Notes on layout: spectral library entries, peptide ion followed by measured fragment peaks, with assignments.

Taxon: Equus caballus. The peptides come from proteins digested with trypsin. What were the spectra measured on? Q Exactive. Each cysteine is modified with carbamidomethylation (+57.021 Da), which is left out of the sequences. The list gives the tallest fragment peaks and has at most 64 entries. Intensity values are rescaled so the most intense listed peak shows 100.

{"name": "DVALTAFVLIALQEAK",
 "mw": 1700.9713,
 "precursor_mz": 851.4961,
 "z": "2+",
 "mzs": [110.072, 120.081, 129.103, 130.086, 136.076, 147.113, 157.134, 170.097, 171.113, 185.129, 187.108, 197.128, 213.160, 215.103, 215.139, 218.150, 219.149, 227.175, 228.134, 242.150, 243.117, 247.144, 258.108, 268.166, 286.140, 286.176, 298.212, 299.207, 313.187, 317.165, 318.182, 320.161, 327.202, 329.147, 329.182, 347.193, 360.228, 369.177, 371.193, 399.224, 419.229, 431.265, 440.214, 450.839, 457.240, 458.225, 475.252, 532.314, 544.349, 553.298, 588.336, 659.374, 772.457, 885.541, 984.607, 1131.678],
 "intensities": [7, 33, 18, 6, 13, 14, 10, 25, 8, 14, 70, 7, 7, 100, 7, 15, 4, 10, 7, 12, 58, 17, 8, 17, 74, 13, 11, 4, 8, 17, 13, 11, 8, 9, 10, 10, 8, 13, 4, 8, 9, 11, 14, 6, 9, 18, 12, 7, 8, 8, 20, 22, 14, 15, 10, 15],
 "assignment": ["", "imm. F", "y1-18", "y1-17", "", "y1", "int(AL-28)", "", "int(VA)", "int(AL)", "a2", "int(LT-18)", "int(VL)", "b2", "int(LT)", "y2", "int(FV-28)", "int(LI)", "", "int(LQ)", "", "int(FV)", "int(QE)", "int(ALT-18)", "b3", "int(ALT)", "int(LIA)", "", "int(ALQ)", "", "int(AFV)", "int(TAF)", "", "int(QEA)", "y3-18", "y3", "int(FVL)", "", "int(LQE)", "b4", "int(TAFV)", "int(AFVL)", "", "", "y4-18", "y4-17", "y4", "", "", "b6-18", "y5", "y6", "y7", "y8", "y9", "y10"]}
Estimated confidence: 99%

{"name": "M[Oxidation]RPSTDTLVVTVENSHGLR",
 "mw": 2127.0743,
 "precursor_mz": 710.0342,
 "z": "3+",
 "mzs": [102.055, 110.072, 119.082, 120.081, 129.102, 130.087, 136.076, 147.113, 171.150, 173.129, 175.119, 183.113, 195.087, 199.108, 201.124, 227.103, 230.114, 282.182, 291.166, 292.097, 345.224, 376.199, 394.174, 394.209, 403.181, 450.717, 456.237, 459.721, 465.258, 475.252, 482.284, 506.763, 509.254, 569.318, 625.150, 638.319, 640.305, 666.332, 683.359, 704.304, 741.354, 761.324, 787.340, 794.392, 795.377, 805.352, 812.402, 826.445, 854.438, 864.407, 890.439, 892.328, 911.470, 918.436, 925.511, 953.505, 989.510, 995.496, 1012.518, 1017.505, 1052.571, 1094.562, 1111.587, 1210.654],
 "intensities": [11, 51, 15, 27, 37, 23, 30, 23, 10, 36, 26, 11, 7, 7, 24, 10, 8, 11, 10, 7, 20, 13, 18, 7, 25, 15, 7, 22, 7, 23, 16, 8, 11, 13, 11, 9, 18, 8, 44, 36, 11, 8, 31, 8, 8, 77, 71, 11, 21, 12, 19, 11, 49, 78, 15, 18, 12, 10, 100, 34, 7, 9, 56, 12],
 "assignment": ["imm. E", "imm. H", "", "", "", "", "", "", "", "int(VT-28)", "y1", "int(VT-18)", "int(HG)", "", "int(VT)", "", "", "", "", "", "y3", "", "b7-18(2+)", "", "b7(2+)", "b8-18(2+)", "y8(2+)", "b8(2+)", "y4-17", "", "y4", "y9(2+)", "b9(2+)", "y5", "", "", "b6-64", "y6-17", "y6", "b6", "b7-64", "", "b7-18", "y7-18", "y7-17", "b7", "y7", "", "b8-64", "", "a8", "", "y8", "b8", "", "b9-64", "a9", "y9-17", "y9", "b9", "b10-64", "y10-17", "y10", "y11"]}
Estimated confidence: 99%

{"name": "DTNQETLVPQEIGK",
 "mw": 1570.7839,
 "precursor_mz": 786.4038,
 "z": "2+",
 "mzs": [101.072, 102.055, 110.072, 115.087, 120.081, 129.066, 129.102, 130.086, 132.077, 136.076, 143.118, 144.065, 147.113, 156.077, 159.076, 171.113, 175.119, 183.149, 185.092, 186.124, 189.087, 197.128, 198.087, 199.071, 204.135, 215.139, 216.098, 217.082, 218.150, 226.082, 226.119, 228.134, 243.109, 258.109, 260.197, 281.124, 299.137, 313.114, 317.219, 327.132, 348.151, 355.161, 383.167, 413.130, 428.252, 440.250, 446.261, 459.183, 468.246, 496.251, 498.220, 526.215, 531.278, 588.299, 636.334, 671.372, 699.332, 717.340, 770.443, 816.410, 883.523, 887.450, 984.574, 1057.552],
 "intensities": [14, 5, 27, 7, 9, 10, 22, 7, 13, 16, 6, 8, 22, 6, 8, 9, 6, 6, 6, 7, 12, 6, 9, 17, 23, 9, 12, 12, 6, 13, 29, 8, 18, 10, 10, 7, 7, 8, 16, 6, 9, 55, 7, 19, 10, 8, 17, 8, 24, 8, 6, 6, 11, 26, 6, 100, 7, 13, 13, 11, 7, 12, 7, 16],
 "assignment": ["imm. Q", "imm. E", "", "", "", "", "y1-18", "y1-17", "", "", "", "", "y1", "", "", "", "", "", "", "y2-18", "a2", "", "", "b2-18", "y2", "", "", "b2", "", "", "", "", "", "", "", "", "", "b3-18", "y3", "", "", "int(PQE)", "", "", "y4-18", "", "y4", "b4", "int(PQEI)", "", "", "", "", "", "", "y6", "", "", "y7", "", "y8", "", "y9", ""]}
Estimated confidence: 99%